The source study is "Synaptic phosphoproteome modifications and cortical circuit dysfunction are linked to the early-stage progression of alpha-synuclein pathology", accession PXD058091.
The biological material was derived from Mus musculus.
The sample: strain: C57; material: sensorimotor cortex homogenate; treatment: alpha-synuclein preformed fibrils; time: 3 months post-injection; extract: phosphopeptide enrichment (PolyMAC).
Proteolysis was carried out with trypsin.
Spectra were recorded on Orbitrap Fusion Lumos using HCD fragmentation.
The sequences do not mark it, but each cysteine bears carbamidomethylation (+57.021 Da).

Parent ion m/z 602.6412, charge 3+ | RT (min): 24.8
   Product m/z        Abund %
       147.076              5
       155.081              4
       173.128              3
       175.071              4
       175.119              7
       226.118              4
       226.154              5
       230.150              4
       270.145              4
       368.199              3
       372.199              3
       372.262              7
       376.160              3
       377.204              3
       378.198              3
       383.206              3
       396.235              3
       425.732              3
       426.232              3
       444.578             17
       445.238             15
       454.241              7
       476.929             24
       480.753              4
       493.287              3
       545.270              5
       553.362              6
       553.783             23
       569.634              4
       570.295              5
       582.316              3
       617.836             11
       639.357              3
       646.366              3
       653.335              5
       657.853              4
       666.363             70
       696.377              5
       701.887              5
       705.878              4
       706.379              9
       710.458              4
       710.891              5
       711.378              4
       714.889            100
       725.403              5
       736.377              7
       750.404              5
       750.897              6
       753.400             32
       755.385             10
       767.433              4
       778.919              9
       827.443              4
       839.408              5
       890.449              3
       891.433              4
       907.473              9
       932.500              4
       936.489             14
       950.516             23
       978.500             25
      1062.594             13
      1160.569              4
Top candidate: SSIETKPDAS[Phospho]PQLPKK - 90%
Calculated monoisotopic mass: 1804.8972 Da
Intensity explained: 9%
Species: Mus musculus
Measured neutral mass: 1804.902 Da
Peaks accounted for: 147.076 (a2) | 175.071 (b2) | 270.145 (b3-H2O) | 372.199 (b7^2) | 372.262 (y3) | 646.366 (y12-H3PO4^2) | 710.458 (y6) | 710.891 (y13-H3PO4^2) | 767.433 (y14-H3PO4^2) | 1062.594 (y10-H3PO4) | 1160.569 (y10)